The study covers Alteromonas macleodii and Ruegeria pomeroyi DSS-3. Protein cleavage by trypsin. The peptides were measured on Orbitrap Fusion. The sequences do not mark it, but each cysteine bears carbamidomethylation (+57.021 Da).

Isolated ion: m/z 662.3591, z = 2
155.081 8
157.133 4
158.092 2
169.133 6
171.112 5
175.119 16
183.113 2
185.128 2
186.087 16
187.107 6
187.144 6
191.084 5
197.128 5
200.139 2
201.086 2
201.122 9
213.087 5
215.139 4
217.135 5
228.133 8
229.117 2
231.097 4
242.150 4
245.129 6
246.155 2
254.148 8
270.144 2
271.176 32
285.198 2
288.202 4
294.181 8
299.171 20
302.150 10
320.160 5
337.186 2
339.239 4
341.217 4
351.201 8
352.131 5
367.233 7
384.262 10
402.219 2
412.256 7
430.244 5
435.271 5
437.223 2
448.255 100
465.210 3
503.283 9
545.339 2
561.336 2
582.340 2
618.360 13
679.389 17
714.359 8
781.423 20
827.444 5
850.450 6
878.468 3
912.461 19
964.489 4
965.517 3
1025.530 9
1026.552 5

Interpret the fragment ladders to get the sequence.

The precursor sits at m/z 662.3591 with charge 2+, so the neutral mass is 1322.704 Da.

y series, C-terminal residue first, counted from water plus a proton (19.018):
y2 294.181: +275.163 = maybe F + K; order not shown
y3 351.201: +57.020 = G
y4 448.255: +97.054 = P
y5 561.336: +113.081 = L/I
y6 618.360: +57.024 = G
y7 781.423: +163.063 = Y
y8 912.461: +131.038 = M
Taking the last y ion from MH+ leaves 411.25 = a gap (residues unknown)

From the N-terminus, the b series, with one proton (1.007) as its origin:
b ion 186.087: +185.080 = maybe A + N, or G + Q; order not shown
b ion 299.171: +113.084 = L/I
b ion 412.256: +113.085 = L/I

Putting the steps together: [185.080 Da]LLMYGLPG[275.163 Da]. This is not a full sequence. Mass does not tell L from I, so L stands for either.

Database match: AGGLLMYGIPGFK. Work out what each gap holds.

AGG weighs 185.080, for the gap of 185.080.
FK weighs 275.163, for the gap of 275.163.
Its calculated mass is 1322.706 Da, and the precursor gives 1322.704.

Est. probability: 99%
Assignments:
155.081  int PG
158.092  a(3)
171.112  int GL
186.087  b(3)
217.135  int LM-CO
228.133  int GGL
245.129  int LM
271.176  a(4)
294.181  y(2)
299.171  b(4)
302.150  int PGF
341.217  int GGLL
351.201  y(3)
352.131  int MYG
384.262  a(5)
412.256  b(5)
430.244  y(4)-H2O
448.255  y(4)
561.336  y(5)
618.360  y(6)
781.423  y(7)
912.461  y(8)
Probably co-isolated: SMQTETIDLNGNPFFLR, charge 3, m/z 661.66; its peaks: y(1) 175.119, y(2) 288.202, y(3) 435.271, y(4) 582.340, y(5) 679.389, y(7) 850.450